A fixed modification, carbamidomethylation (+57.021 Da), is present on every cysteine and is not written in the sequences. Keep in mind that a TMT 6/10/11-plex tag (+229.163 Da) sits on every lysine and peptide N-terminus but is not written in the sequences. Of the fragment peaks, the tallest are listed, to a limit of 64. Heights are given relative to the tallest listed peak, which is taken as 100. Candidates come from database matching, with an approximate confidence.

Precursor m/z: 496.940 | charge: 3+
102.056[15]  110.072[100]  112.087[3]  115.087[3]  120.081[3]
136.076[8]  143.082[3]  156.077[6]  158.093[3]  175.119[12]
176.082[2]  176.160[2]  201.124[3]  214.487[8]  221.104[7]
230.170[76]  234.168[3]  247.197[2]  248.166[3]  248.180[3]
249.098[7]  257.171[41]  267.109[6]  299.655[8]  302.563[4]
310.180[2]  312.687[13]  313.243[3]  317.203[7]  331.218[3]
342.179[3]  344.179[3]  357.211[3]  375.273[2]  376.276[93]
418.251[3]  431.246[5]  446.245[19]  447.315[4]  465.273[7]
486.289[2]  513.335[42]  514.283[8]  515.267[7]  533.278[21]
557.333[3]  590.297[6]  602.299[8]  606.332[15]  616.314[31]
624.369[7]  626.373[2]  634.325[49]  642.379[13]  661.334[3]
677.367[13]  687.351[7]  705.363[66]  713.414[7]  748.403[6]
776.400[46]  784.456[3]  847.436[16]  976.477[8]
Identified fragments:
  376.276 y(1)+ +K
  513.335 y(2)+ +H
  257.171 y(2)++
  642.379 y(3)+ +E
  713.414 y(4)+ +A
  357.211 y(4)++
  784.456 y(5)+ +A
  317.203 b(1)+ +S
  446.245 b(2)+ +E
  533.278 b(3)+ +S
  634.325 b(4)+ +T
  705.363 b(5)+ +A
  776.400 b(6)+ +A
  847.436 b(7)+ +A
  976.477 b(8)+ +E
  624.369 y(3)-H2O+
  312.687 y(3)-H2O++
  515.267 b(3)-H2O+
  616.314 b(4)-H2O+
  687.351 b(5)-H2O+
  418.251 a(2)+
  606.332 a(4)+
  677.367 a(5)+
  748.403 a(6)+
  115.087 int. AA-CO
  143.082 int. AA
  249.098 int. EH-H2O
  267.109 int. EH
  102.056 E immonium
  110.072 H immonium
  230.170 intact tag
Top candidate: SESTAAAEHK (confidence 99%)
Cleavages seen: 9 of 9
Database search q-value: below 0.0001
From protein: Phosphoenolpyruvate carboxykinase [GTP], mitochondrial (Pck2, Q8BH04)
Protein's organism: Mus musculus
Measured neutral mass: 1487.798 Da
Order not shown by the fragments: none

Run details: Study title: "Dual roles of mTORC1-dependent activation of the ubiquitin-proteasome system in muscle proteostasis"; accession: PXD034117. The biological source of the sample is Mus musculus. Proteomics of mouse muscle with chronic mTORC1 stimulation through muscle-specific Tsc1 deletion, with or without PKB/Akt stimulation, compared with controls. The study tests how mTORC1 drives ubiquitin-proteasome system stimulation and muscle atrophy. Sample details: material: skeletal muscle. Proteolytic enzyme: trypsin. The measurements were made on Q Exactive HF.